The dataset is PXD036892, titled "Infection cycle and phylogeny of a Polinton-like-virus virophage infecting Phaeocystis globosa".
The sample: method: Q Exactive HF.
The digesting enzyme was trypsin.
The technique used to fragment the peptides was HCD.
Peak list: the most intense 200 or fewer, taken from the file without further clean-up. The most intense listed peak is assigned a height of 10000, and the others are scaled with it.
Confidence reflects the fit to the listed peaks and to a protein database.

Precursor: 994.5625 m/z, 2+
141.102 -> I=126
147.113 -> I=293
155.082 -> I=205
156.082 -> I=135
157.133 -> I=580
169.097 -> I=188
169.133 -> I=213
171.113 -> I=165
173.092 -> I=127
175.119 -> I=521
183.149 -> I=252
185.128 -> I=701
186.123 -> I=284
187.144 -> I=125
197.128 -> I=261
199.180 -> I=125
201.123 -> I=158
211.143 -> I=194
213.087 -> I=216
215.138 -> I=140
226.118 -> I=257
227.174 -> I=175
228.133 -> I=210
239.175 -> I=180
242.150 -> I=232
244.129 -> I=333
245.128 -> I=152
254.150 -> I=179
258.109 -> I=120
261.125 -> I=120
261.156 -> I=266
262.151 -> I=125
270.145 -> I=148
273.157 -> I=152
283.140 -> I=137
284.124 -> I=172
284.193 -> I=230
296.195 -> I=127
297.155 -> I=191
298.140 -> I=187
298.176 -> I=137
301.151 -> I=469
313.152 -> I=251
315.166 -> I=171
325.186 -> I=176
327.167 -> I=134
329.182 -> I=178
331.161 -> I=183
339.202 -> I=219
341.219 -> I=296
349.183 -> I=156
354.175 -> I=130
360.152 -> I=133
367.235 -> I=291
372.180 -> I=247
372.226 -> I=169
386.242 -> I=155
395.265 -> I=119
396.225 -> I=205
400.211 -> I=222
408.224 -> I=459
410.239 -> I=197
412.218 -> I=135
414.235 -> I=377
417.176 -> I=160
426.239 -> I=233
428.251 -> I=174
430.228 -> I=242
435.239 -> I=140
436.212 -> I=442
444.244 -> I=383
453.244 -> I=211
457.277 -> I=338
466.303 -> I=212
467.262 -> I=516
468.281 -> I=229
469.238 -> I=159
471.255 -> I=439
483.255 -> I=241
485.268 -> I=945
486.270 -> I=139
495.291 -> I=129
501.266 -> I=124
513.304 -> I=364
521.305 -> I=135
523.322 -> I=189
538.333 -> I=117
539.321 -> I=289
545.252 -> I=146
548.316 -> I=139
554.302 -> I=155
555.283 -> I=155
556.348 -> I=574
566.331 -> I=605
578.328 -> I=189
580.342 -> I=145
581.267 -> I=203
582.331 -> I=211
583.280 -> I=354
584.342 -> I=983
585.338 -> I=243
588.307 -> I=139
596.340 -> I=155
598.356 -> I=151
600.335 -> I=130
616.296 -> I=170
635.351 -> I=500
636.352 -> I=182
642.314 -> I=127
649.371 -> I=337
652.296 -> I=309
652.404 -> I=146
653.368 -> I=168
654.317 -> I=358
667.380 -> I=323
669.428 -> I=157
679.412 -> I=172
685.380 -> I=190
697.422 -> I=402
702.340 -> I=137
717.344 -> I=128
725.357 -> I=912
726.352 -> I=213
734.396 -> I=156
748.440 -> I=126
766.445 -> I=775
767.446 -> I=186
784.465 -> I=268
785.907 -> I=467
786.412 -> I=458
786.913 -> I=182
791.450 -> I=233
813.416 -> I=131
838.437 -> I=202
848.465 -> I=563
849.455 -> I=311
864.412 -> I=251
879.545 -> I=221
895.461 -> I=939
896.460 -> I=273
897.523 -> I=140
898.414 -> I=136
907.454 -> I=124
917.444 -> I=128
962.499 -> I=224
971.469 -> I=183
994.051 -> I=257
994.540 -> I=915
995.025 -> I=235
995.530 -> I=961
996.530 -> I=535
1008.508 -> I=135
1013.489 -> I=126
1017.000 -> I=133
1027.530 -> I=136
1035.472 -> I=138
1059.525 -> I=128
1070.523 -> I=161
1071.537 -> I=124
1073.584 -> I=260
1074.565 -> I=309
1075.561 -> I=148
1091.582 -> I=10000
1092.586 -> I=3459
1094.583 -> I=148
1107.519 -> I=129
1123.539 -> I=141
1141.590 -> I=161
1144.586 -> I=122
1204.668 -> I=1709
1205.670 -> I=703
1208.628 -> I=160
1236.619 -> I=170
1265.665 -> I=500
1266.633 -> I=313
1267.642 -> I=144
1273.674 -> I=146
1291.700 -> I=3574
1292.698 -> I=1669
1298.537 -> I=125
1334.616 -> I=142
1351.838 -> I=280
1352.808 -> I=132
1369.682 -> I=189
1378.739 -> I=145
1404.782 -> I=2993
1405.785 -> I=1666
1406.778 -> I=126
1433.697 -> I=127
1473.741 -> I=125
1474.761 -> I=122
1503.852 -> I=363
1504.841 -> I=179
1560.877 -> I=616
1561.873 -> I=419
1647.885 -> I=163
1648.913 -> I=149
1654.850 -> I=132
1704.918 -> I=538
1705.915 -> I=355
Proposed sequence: AIVGSGVLSLPVGIAAFSSSR
Est. probability: 99%
Alternative assignments: -
Modified residues: none
Mass error: +0.1 ppm
Bond coverage: 18 of 20
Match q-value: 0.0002
Protein: Amino acid transporter transmembrane domain-containing protein (PANT1444_LOCUS12605, A0A7S0HP25)
Measured neutral mass: 1987.110 Da
Interpreted peaks:
ion	m/z
y11+	1091.58
y13+	1291.70
y11+ M+1	1092.59
y14+	1404.78
y12+	1204.67
y13+ M+1	1292.70
y14+ M+1	1405.79
b7+	584.34
b6+	485.27
y9+	895.46
y7+	725.36
b9-H2O+	766.45
y12+ M+1	1205.67
b2+	185.13
y16+	1560.88
b7-H2O+	566.33
a2+	157.13
y18+	1704.92
y1+	175.12
b6-H2O+	467.26
internal-VGSG	301.15
y4+	436.21
y16+ M+1	1561.87
b8+	697.42
y15+	1503.85
y6+	654.32
y18+ M+1	1705.92
y5+	583.28
a6+	457.28
internal-VGS	244.13
y11-NH3+	1074.57
b4+	341.22
internal-LPVG	367.24
y9+ M+1	896.46
b9+	784.47
internal-PV	197.13
y11-H2O+	1073.58
internal-VGS-H2O	226.12
internal-LP-CO	183.15
internal-GIA	242.15
b3+	284.19
b10-H2O+	879.55
internal-PV-CO	169.13
y8+	838.44
b5-H2O+	410.24
internal-LP	211.14
b9-H2O+ M+1	767.45
internal-PVG	254.15
b5+	428.25
b8-H2O+	679.41
internal-GI	171.11
y17+	1647.89
internal-LS	201.12
a8+	669.43
y3+	349.18
y2-NH3+	245.13
y11-NH3+ M+1	1075.56
y13-H2O+	1273.67
b10+	897.52
b6+ M+1	486.27
internal-SLP	298.18
y14+ M+2	1406.78
y2+	262.15